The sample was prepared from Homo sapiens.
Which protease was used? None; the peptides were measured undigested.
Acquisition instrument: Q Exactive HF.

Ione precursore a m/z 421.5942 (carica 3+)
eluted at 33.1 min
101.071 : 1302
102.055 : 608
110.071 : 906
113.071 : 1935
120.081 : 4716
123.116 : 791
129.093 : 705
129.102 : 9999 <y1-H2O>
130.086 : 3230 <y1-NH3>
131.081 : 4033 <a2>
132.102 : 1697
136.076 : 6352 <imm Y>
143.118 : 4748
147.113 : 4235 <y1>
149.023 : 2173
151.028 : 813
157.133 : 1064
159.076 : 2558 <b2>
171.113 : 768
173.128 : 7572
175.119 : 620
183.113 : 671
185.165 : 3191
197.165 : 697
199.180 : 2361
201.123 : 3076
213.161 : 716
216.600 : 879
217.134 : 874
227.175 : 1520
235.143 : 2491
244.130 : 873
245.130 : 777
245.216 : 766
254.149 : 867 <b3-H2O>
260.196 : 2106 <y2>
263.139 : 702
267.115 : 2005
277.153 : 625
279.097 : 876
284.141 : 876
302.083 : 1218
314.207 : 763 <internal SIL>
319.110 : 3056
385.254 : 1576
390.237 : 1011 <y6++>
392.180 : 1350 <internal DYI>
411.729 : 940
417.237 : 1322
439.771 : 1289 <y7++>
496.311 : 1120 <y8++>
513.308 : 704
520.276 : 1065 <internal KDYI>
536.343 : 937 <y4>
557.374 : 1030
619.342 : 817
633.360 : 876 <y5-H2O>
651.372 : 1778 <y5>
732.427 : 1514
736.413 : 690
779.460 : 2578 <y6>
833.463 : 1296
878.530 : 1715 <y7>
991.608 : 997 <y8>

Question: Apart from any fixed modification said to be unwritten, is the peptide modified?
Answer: None to report.

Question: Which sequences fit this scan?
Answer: ASILVKDYILK
Posterior probability: 99%

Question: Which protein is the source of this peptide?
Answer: Serine/threonine-protein phosphatase 6 regulatory ankyrin repeat subunit A (ANKRD28, O15084), residues 607 to 617.

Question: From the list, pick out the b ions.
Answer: b2.

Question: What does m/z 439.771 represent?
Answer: m/z 439.771 is labelled y7++, which refers to the last 7 residues (VKDYILK), charge 2+.

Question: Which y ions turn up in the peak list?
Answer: y1, y2, y4, y5, y6, y7 and y8.